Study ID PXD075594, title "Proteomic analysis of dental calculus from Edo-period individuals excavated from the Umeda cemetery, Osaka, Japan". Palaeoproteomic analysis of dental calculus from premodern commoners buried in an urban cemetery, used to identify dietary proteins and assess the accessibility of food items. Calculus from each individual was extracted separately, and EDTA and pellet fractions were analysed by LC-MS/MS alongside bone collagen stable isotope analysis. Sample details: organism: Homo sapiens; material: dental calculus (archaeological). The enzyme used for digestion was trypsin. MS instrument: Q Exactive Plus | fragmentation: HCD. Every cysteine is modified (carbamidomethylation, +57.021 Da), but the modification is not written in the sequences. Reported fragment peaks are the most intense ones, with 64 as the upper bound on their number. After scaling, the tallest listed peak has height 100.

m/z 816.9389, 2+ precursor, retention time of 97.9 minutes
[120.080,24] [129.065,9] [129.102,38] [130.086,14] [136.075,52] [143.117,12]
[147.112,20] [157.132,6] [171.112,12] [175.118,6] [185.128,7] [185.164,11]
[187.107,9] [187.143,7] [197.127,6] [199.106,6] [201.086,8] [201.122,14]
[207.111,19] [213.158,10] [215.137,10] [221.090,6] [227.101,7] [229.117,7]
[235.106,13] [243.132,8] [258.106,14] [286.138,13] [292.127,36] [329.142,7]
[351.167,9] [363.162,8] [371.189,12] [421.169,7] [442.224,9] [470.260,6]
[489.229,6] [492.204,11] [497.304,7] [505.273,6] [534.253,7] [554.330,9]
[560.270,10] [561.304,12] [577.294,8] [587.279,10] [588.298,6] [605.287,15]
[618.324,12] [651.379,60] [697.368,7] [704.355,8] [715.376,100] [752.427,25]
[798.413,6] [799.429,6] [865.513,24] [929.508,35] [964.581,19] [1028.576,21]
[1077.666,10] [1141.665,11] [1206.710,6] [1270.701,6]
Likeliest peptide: AYGAELVLTPGPLGM[+15.9949]K
Match confidence: very high, 99%
Mods: oxidation on M15
Calculated mass: 1631.8593 Da
Mass error: +2.4 ppm
Matched intensity: 83%
Bond coverage: 11 of 15
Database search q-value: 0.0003
Precursor neutral mass: 1631.863 Da
Order not fixed by the main ion series: A1-Y2, L8-T9, P12-L13, G14-M15
Fragment ions:
[120.080,24](none) [129.065,9](internal GA) [129.102,38](y1-H2O) [130.086,14](y1-NH3) [136.075,52](immonium Y) [143.117,12](internal LG-CO)
[147.112,20](y1) [157.132,6](none) [171.112,12](internal LG) [175.118,6](none) [185.128,7](none) [185.164,11](internal LV-CO)
[187.107,9](none) [187.143,7](internal LT-CO) [197.127,6](internal LT-H2O) [199.106,6](internal TP) [201.086,8](internal AE) [201.122,14](none)
[207.111,19](a2) [213.158,10](internal LV) [215.137,10](internal LT) [221.090,6](internal YG) [227.101,7](none) [229.117,7](none)
[235.106,13](b2) [243.132,8](internal EL) [258.106,14](internal GAE) [286.138,13](none) [292.127,36](b3) [329.142,7](none)
[351.167,9](y3) [363.162,8](b4) [371.189,12](internal GAEL) [421.169,7](internal YGAE) [442.224,9](none) [470.260,6](none)
[489.229,6](none) [492.204,11](b5) [497.304,7](y5-CH4SO) [505.273,6](none) [534.253,7](none) [554.330,9](y6-CH4SO)
[560.270,10](none) [561.304,12](y5) [577.294,8](a6) [587.279,10](b6-H2O) [588.298,6](none) [605.287,15](b6)
[618.324,12](y6) [651.379,60](y7-CH4SO) [697.368,7](none) [704.355,8](b7) [715.376,100](y7) [752.427,25](y8-CH4SO)
[798.413,6](y8-H2O) [799.429,6](b8-H2O) [865.513,24](y9-CH4SO) [929.508,35](y9) [964.581,19](y10-CH4SO) [1028.576,21](y10)
[1077.666,10](y11-CH4SO) [1141.665,11](y11) [1206.710,6](none) [1270.701,6](y12)